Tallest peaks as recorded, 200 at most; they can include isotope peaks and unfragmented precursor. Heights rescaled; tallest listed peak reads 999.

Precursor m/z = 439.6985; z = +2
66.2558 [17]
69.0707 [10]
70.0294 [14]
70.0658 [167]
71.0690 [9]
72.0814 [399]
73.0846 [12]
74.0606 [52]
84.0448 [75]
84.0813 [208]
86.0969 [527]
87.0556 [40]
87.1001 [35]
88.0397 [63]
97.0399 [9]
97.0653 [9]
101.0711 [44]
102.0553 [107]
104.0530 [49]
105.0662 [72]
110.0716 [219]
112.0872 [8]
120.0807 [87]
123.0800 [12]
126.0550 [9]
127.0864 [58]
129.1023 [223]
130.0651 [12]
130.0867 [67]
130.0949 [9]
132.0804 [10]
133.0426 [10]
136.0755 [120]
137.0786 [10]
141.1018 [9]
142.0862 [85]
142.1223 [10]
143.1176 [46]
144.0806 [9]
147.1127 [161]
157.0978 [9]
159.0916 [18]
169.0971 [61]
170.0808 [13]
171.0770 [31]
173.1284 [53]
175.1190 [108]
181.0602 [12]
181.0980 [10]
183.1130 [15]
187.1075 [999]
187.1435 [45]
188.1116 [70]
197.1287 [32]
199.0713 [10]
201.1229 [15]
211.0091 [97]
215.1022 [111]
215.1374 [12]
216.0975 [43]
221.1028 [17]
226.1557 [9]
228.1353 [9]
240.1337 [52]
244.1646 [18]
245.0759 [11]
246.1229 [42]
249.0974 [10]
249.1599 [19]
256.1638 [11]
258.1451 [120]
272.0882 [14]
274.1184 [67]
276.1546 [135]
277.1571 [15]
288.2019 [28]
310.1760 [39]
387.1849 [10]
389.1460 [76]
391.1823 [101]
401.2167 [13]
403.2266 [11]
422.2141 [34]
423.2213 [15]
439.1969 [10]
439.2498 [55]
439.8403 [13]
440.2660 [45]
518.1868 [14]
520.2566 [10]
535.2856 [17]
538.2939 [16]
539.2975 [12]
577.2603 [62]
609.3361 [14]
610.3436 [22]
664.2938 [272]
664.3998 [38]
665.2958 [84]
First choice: DVSWDEK 98%
PTMs: none; Chemical formula: C38H55N9O15; Explained intensity: 55%; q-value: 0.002; Source protein: G protein-regulated inducer of neurite outgrowth 1 (Gprin1, Q3UNH4); Residues whose order the peaks leave open: D1-V2
Identified fragments: a2 = 187.1075; V immonium = 72.0814; y5 = 664.2938; y1-H2O = 129.1023; K-NH3 immonium = 84.0813; y1 = 147.1127; y2 = 276.1546; y2-H2O = 258.1451; b2 = 215.1022; E immonium = 102.0553; y3 = 391.1823; y5 13C = 665.2958; int. SWD = 389.1460; E-H2O immonium = 84.0448; a2 13C = 188.1116; y1-NH3 = 130.0867; int. SW = 274.1184; a1 = 88.0397; y4 = 577.2603; int. SW-CO = 246.1229; W immonium = 159.0916; y2 13C = 277.1571; int. SWDE = 518.1868; V immonium 13C = 73.0846; int. DE = 245.0759

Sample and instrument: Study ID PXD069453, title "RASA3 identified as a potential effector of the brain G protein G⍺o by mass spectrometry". The sample was sourced from Mus musculus. Conditions of this sample: material: whole brain lysate immunoprecipitate; treatment: anti-Gαo IP, GTPγS; dose: 100 µM nucleotide; extract: gel plug in-gel tryptic digest. Digestion was done with trypsin. Note that the instrument was Q Exactive Plus.